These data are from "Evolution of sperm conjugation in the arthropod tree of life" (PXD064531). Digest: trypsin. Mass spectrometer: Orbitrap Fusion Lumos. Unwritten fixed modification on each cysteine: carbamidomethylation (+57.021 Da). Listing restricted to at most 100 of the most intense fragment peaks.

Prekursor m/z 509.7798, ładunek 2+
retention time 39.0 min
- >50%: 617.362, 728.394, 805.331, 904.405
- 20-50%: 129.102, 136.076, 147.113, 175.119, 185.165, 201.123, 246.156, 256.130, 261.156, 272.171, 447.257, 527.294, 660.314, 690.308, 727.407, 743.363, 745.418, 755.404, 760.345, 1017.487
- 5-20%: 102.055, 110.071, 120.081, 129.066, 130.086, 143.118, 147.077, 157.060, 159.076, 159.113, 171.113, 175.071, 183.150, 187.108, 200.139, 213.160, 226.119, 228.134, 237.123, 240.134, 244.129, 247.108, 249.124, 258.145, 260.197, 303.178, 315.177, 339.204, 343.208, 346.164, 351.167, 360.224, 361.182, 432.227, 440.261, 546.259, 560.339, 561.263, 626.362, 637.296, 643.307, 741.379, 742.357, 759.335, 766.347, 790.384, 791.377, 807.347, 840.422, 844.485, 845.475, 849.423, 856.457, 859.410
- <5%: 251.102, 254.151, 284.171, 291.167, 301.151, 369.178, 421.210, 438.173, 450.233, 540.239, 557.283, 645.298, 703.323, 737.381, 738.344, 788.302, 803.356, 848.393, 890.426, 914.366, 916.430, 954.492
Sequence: SSVQGISVNK
Reliability: near certain
Modified residues: none
Calculated mass: 1017.5455 Da
Explained intensity: 33%
Bond coverage: 8 of 9
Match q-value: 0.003
Peak identities: y1 +K 147.113, y2 +N 261.156, y3 +V 360.224, y4 +S 447.257, y5 +I 560.339, y6 +G 617.362, y7 +Q 745.418, y8 +V 844.485, b2 +SS 175.071, y1-H2O 129.102, y1-NH3 130.086, y2-NH3 244.129, y7-H2O 727.407, y7-NH3 728.394, b2-H2O 157.060, b3-H2O 256.130, b8-NH3 741.379, a2 147.077, internal GIS-H2O 240.134, internal GIS 258.145, internal SVN 301.151